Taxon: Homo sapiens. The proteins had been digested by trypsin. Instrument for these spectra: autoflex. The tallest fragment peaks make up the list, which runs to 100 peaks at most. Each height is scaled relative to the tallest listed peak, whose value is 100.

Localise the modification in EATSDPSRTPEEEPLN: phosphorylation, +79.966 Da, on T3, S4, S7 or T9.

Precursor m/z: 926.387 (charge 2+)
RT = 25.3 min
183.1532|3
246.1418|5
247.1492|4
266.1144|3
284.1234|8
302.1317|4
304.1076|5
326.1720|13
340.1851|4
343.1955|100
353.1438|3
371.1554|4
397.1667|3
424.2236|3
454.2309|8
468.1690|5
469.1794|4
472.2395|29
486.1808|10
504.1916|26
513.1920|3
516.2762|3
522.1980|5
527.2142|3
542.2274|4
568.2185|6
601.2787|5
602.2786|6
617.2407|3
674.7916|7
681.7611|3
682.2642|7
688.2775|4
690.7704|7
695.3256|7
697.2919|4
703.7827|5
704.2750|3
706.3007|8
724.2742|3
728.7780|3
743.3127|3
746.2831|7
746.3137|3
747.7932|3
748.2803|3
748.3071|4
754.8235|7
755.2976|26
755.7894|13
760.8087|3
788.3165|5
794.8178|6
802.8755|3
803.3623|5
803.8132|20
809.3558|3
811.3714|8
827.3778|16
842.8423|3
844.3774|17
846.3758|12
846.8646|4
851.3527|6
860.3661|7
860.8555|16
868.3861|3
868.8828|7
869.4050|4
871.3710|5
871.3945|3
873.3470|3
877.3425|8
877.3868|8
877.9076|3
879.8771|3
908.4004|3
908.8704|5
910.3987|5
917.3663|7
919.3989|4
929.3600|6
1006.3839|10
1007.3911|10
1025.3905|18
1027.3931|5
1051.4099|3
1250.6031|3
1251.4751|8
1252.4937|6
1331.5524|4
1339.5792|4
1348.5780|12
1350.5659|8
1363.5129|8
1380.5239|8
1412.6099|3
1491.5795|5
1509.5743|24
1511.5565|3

T9, not S7, is consistent with b(7) at 688.2775 and b(8) at 844.3774. The assignment to T9 agrees with y(11) 2+ at 674.7916, b(8) at 844.3774 and y(11) at 1348.5780, while the assignment to S4 does not. Looking at y(11) 2+ at 674.7916, b(8) at 844.3774 and y(11) at 1348.5780, the match is with T9, not with T3. The site is T9, and the peptide is written EATSDPSRT[+79.9663]PEEEPLN.

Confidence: highly likely, 85%
Close rivals: EATSDPS[+79.9663]RTPEEEPLN (less likely, 15%)
Marked peaks under the best match: 246.1418 = y(2), 284.1234 = b(3)-H2O, 302.1317 = b(3), 326.1720 = y(3)-NH3, 340.1851 = EPL internal, 343.1955 = y(3), 371.1554 = b(4)-H2O, 454.2309 = y(4)-H2O, 472.2395 = y(4), 486.1808 = b(5)-H2O, 504.1916 = b(5), 513.1920 = b(9) 2+, 601.2787 = y(5), 617.2407 = b(11)-H2O 2+, 674.7916 = y(11) 2+, 681.7611 = b(12)-H2O 2+, 682.2642 = b(12)-NH3 2+, 688.2775 = b(7), 690.7704 = b(12) 2+, 695.3256 = PEEEPL internal, 706.3007 = b(13)-H3PO4 2+, 746.2831 = b(13)-H2O 2+, 754.8235 = b(14)-H3PO4 2+, 755.2976 = b(13) 2+, 794.8178 = b(14)-H2O 2+, 803.8132 = b(14) 2+, 809.3558 = y(7)-H2O, 811.3714 = b(15)-H3PO4 2+, 827.3778 = y(7), 844.3774 = b(8), 851.3527 = b(15)-H2O 2+, 860.3661 = b(15) 2+, 877.3868 = p-H3PO4 2+, 910.3987 = y(8)-H3PO4, 917.3663 = p-H2O 2+, 1007.3911 = b(9)-H2O, 1025.3905 = b(9), 1250.6031 = y(11)-H3PO4, 1251.4751 = b(11), 1331.5524 = y(11)-NH3, 1348.5780 = y(11), 1363.5129 = b(12)-NH3, 1380.5239 = b(12), 1491.5795 = b(13)-H2O, 1509.5743 = b(13)